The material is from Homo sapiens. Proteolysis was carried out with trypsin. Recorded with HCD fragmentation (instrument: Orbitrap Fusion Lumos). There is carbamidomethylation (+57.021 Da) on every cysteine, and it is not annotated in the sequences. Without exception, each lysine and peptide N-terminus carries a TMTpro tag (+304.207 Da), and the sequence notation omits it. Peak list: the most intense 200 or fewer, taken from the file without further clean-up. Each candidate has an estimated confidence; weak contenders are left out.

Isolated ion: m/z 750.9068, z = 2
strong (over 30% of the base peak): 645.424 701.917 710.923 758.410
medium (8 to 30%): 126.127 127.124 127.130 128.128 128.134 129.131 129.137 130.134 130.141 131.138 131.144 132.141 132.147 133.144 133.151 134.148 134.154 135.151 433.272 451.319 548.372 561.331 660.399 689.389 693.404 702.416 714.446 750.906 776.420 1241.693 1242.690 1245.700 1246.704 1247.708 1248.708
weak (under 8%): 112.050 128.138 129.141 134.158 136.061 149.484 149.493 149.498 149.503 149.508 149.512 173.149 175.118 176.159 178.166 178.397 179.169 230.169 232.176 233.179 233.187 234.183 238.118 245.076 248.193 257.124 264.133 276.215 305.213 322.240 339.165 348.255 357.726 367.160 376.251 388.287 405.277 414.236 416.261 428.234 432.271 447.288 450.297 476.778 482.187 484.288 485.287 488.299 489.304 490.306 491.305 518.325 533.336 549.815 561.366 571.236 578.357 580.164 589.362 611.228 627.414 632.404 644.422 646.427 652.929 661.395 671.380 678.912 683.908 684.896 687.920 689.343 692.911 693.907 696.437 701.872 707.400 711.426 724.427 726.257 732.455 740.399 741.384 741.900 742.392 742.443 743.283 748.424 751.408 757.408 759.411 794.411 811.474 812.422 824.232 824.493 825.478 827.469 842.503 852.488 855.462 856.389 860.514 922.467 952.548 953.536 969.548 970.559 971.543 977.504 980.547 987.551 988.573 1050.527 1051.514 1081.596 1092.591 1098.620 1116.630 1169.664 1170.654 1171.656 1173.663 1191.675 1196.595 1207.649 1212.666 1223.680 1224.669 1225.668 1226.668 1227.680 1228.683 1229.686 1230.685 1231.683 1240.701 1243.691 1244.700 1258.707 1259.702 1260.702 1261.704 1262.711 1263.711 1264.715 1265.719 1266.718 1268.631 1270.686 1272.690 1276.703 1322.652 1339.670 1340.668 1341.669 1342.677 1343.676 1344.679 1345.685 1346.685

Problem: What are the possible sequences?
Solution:
1. QQQS[Phospho]PPK - 99%

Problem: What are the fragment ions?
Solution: tag reporter 126.127, tag reporter 127.124, tag reporter 127.130, tag reporter 128.128, tag reporter 128.134, tag reporter 128.138, tag reporter 129.131, tag reporter 129.137, tag reporter 129.141, tag reporter 130.134, tag reporter 130.141, tag reporter 131.138, tag reporter 131.144, tag reporter 132.141, tag reporter 132.147, tag reporter 133.144, tag reporter 133.151, tag reporter 134.148, tag reporter 134.154, tag reporter 134.158, tag reporter 135.151, internal QQ 257.124, whole tag 305.213, y4-98(2+) 357.726, a1 405.277, b1 433.272, y1 451.319, a2 533.336, y2 548.372, b2 561.331, y3-18 627.414, y3 645.424, y3 isotope 646.427, b3-18 671.380, b3 689.389, parent-98(2+) 701.917, parent-98(2+) isotope 702.416, y4-98 714.446, parent-18(2+) 741.900, parent(2+) 750.906, parent(2+) isotope 751.408, b4-98 758.410, b4-98 isotope 759.411, y4-18 794.411, y4 812.422, y5-98 842.503, b5-98 855.462, b4 856.389, y5-18 922.467, y6-98 970.559, y6-18 1050.527, y6-17 1051.514

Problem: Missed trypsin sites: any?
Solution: None present.

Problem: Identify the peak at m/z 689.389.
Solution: Peak at m/z 689.389, assigned b3: the first 3 residues (QQQ), charge 1+.